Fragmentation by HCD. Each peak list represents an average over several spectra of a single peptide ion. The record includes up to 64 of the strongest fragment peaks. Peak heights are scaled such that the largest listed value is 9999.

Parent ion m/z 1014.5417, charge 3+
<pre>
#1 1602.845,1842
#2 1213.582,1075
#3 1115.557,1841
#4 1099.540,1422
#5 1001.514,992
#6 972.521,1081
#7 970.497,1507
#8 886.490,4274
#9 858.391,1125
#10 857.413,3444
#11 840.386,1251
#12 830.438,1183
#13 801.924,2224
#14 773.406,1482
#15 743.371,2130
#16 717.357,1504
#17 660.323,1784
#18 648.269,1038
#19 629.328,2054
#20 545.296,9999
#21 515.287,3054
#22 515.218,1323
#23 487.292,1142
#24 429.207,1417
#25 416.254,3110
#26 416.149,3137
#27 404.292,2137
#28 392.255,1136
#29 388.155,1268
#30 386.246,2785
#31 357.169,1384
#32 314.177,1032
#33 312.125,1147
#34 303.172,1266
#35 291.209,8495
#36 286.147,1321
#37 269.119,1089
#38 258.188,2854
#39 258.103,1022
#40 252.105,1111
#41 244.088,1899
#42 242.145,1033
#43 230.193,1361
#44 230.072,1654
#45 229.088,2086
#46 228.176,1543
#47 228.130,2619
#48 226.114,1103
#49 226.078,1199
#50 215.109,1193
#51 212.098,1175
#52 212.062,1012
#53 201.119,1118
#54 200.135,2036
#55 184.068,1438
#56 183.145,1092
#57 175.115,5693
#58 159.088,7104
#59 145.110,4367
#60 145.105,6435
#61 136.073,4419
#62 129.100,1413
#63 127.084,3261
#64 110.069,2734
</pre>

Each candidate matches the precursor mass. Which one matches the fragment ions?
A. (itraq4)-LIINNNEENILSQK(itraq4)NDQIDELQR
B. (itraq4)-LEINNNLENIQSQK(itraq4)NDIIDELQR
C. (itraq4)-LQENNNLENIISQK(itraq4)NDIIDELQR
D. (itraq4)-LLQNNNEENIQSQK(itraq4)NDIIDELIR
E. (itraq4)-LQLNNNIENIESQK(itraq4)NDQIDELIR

Answer: C
Totals of matched b and y ions: 7 for A, 12 for B, 20 for C, 5 for D and 8 for E.

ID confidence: 99%
Fragment ions: intact tag (145.11) | y1 (175.12) | internal NL-28 (200.14) | internal IS (201.12) | internal EN-18 (226.08) | internal NL (228.13) | internal NN (229.09) | internal ND (230.07) | a1 (230.19) | internal LQ (242.15) | internal EN (244.09) | internal QE (258.10) | b1 (258.19) | y2-17 (286.15) | y2 (303.17) | internal NLE (357.17) | b2 (386.25) | y3 (416.25) | a3 (487.29) | b3 (515.29) | y4 (545.30) | b4 (629.33) | y5 (660.32) | b5 (743.37) | y6 (773.41) | y12^2 (801.92) | b6-17 (840.39) | b6 (857.41) | y7 (886.49) | b7 (970.50) | y8 (1001.51) | b8 (1099.54) | y9 (1115.56) | b9 (1213.58) | y12 (1602.85)